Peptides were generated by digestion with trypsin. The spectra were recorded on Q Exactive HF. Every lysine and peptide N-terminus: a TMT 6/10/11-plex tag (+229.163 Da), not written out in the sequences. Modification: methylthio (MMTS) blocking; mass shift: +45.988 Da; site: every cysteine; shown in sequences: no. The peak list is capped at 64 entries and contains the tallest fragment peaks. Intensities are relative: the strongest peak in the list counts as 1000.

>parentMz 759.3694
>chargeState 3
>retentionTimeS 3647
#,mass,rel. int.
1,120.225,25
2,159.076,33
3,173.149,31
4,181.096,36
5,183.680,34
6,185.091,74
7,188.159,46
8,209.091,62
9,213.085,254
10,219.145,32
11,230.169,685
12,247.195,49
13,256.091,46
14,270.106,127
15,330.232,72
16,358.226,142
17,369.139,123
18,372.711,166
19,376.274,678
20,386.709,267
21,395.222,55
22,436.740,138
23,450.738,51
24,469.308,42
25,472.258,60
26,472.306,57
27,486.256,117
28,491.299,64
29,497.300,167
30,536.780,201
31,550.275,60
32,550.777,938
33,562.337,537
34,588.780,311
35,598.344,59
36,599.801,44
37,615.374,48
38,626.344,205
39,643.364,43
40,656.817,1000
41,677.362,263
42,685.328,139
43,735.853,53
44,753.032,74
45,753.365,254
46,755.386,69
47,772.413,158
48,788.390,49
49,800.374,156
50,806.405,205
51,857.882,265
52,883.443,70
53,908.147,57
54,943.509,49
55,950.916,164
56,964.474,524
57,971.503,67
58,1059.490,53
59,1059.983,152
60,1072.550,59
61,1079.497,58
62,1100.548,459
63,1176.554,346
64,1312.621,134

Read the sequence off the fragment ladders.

Precursor (3+) at m/z 759.3694: neutral mass 2275.086 Da.

y series from the C-terminal end, starting value H2O + H+ (19.018):
y1 376.274: +357.256 = K(+229.16)
y2 491.299: +115.025 = D
y3 562.337: +71.038 = A
y4 677.362: +115.025 = D
y5 806.405: +129.043 = E
y7 964.474: +158.069 = maybe A + S, or G + T; order not shown
y8 1079.497: +115.023 = D
y9 1176.554: +97.057 = P
Going from the last y ion to the whole peptide (MH+): 1099.54 = unidentified residues

b ladder, starting at 1.007 for a proton, read from the N-terminus:
b1 358.226: +357.219 = Q with the terminal +229.16
b3 643.364: +285.138 = maybe E + R, or V + W; order not shown
b4 772.413: +129.049 = E
b6 971.503: +199.090 = maybe A + Q; order not shown
b7 1100.548: +129.045 = E
b9 1312.621: +212.073 = maybe D + P; order not shown

So far the sequence reads Q<gap 285.138>E<gap 199.090>EPD<gap 158.069>EDADK, with masses in place of the unread parts.

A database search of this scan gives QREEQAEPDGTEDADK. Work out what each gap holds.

285.138: RE, 285.144 by calculation
199.090: QA, 199.096 by calculation
158.069: GT, 158.069 by calculation
Total: 2275.097 Da calculated, 2275.086 Da from the precursor.

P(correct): 99%
Fragment assignments: {"y1": 376.274, "y2": 491.299, "y3": 562.337, "y4": 677.362, "y5": 806.405, "y7": 964.474, "y8": 1079.497, "y9": 1176.554, "y9++": 588.780, "b1": 358.226, "b3": 643.364, "b4": 772.413, "b4++": 386.709, "b5++": 450.738, "b6": 971.503, "b6++": 486.256, "b7": 1100.548, "b7++": 550.777, "b9": 1312.621, "b9++": 656.817, "b10++": 685.328, "b11++": 735.853, "b12++": 800.374, "b13++": 857.882, "b15++": 950.916, "y5-H2O": 788.390, "b2-NH3": 497.300, "b3-NH3": 626.344, "b4-NH3": 755.386, "b5-NH3": 883.443, "a1": 330.232, "a3": 615.374, "a6": 943.509, "a7": 1072.550, "precursor-H2O+++": 753.365, "int GT": 159.076, "int PD-CO": 185.091, "int PD": 213.085, "int PDG": 270.106, "cleaved tag": 230.169}